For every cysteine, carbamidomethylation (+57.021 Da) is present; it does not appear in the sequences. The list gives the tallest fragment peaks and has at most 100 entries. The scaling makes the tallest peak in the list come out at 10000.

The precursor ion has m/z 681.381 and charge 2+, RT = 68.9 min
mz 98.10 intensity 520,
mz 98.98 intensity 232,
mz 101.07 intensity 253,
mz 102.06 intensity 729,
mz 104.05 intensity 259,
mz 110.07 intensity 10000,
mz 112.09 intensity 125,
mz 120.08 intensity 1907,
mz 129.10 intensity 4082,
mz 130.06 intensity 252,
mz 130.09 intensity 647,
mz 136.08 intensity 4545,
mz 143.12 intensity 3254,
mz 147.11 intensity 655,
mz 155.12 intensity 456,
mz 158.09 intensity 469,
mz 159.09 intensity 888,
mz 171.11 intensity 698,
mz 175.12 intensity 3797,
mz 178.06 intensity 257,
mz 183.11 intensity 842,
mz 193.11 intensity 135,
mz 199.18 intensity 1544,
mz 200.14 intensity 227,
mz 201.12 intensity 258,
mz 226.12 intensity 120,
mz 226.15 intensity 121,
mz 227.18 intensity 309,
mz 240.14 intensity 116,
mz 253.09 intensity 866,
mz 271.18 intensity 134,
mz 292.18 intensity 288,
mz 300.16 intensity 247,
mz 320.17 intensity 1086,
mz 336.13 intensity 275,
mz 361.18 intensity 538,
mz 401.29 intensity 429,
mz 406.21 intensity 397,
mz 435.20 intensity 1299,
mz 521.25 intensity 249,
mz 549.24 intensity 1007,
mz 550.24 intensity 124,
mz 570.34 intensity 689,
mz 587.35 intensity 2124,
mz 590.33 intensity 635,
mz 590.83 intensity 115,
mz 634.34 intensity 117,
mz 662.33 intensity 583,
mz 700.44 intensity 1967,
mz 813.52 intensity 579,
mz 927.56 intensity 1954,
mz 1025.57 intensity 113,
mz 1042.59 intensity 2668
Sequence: [Delta:H(2)C(2)]-VGHDNLIGEIIR (confidence 85%)
Modified residues: an acetaldehyde adduct on the N-terminus; Theoretical neutral mass: 1360.7463 Da; Share of listed intensity explained: 69%; Cleavages seen: 8 of 11; Taxon: Arabidopsis thaliana; Neutral mass: 1360.747 Da; Stretches of unproven order: V1-G2, G8-E9
Matched peaks: [(98.10, "a1"), (102.06, "imm. E"), (110.07, "imm. H"), (112.09, "imm. R-NH3"), (143.12, "int IG-CO"), (155.12, "a2"), (158.09, "y1-NH3"), (171.11, "int IG"), (175.12, "y1"), (183.11, "b2"), (199.18, "int LI-CO"), (227.18, "int LI"), (253.09, "int HD"), (271.18, "y2-NH3"), (292.18, "a3"), (300.16, "int IGE"), (320.17, "b3"), (401.29, "y3"), (435.20, "b4"), (521.25, "a5"), (549.24, "b5"), (587.35, "y5"), (590.33, "y10++"), (662.33, "b6"), (700.44, "y6"), (813.52, "y7"), (927.56, "y8"), (1025.57, "y9-NH3"), (1042.59, "y9")]

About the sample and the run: This sample is of Arabidopsis thaliana origin. Experimental condition: strain: Col-0; material: roots; treatment: naphthyl acetic acid; dose: 5 µM; time: 3 days after treatment (17 days growth); medium: 0.3x Murashige and Skoog, 1% sucrose, liquid; extract: anti-GFP co-immunoprecipitation of crosslinked microsomes. The peptides come from proteins digested with trypsin. Data acquired on Q Exactive.